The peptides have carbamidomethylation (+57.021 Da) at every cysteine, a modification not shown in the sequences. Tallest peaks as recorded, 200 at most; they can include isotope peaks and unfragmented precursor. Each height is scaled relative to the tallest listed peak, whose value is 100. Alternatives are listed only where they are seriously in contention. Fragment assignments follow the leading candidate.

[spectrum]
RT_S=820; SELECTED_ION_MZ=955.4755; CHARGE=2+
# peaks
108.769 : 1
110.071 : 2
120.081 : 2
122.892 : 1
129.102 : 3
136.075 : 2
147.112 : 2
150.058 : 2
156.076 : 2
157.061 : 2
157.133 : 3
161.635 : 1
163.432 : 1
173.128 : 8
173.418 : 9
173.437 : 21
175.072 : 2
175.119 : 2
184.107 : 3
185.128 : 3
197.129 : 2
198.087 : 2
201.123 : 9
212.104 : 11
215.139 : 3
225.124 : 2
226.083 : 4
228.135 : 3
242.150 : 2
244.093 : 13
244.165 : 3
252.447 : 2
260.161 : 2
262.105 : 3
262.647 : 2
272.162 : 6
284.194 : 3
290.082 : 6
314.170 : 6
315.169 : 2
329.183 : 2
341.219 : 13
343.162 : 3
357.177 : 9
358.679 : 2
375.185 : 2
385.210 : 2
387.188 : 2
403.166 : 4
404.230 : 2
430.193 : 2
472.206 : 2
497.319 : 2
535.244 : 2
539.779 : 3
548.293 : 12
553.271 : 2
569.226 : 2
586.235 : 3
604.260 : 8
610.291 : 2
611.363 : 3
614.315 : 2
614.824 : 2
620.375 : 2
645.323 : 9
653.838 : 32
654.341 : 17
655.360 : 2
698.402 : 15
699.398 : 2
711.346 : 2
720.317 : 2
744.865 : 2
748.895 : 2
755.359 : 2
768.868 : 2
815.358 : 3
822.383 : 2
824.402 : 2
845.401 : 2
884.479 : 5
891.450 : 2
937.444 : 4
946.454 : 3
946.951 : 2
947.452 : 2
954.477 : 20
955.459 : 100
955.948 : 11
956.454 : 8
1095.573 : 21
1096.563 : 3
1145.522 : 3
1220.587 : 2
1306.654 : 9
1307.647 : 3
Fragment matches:
147.11	y1
244.17	y2
341.22	y3
497.32	y4
611.36	y5
698.40	y6
884.48	y7
1095.57	y9
548.29	y9++
1306.65	y11
653.84	y11++
711.35	y12++
175.07	b2
262.11	b3
375.19	b4
604.26	b6
815.36	b8
129.10	y1-H2O
539.78	y9-NH3++
645.32	y11-NH3++
157.06	b2-H2O
244.09	b3-H2O
357.18	b4-H2O
472.21	b5-NH3
946.45	parent-H2O++
955.46	parent++
173.13	int. SL-CO
184.11	int. PN-CO
201.12	int. SL
212.10	int. PN
228.14	int. LN
315.17	int. SLN
343.16	int. LND
430.19	int. SLND
755.36	int. PNWSNR
654.34	y11++ isotope
946.95	parent-H2O++ isotope
947.45	parent-H2O++ 2nd isotope
1307.65	y11 isotope
Rank 1: SSSLNDPNPNWSNRPPK
Probability: 90%
Modifications: none
Error: +15.0 ppm
Backbone bonds with an ion: 13 of 16
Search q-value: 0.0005
Specificity: one end was not made by the enzyme
Order not fixed by the main ion series: P7-N8, P9-N10

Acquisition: Species sampled: Arabidopsis thaliana. Sample details: strain: T87 cell line; material: cultured cells; genotype: stably expressing 3xFLAG-10xHis-NRPE1 and GFP; extract: anti-FLAG affinity purified Pol V complex; medium: JPL3 medium. Proteins were digested with trypsin. Instrument: Q Exactive (fragmentation by HCD).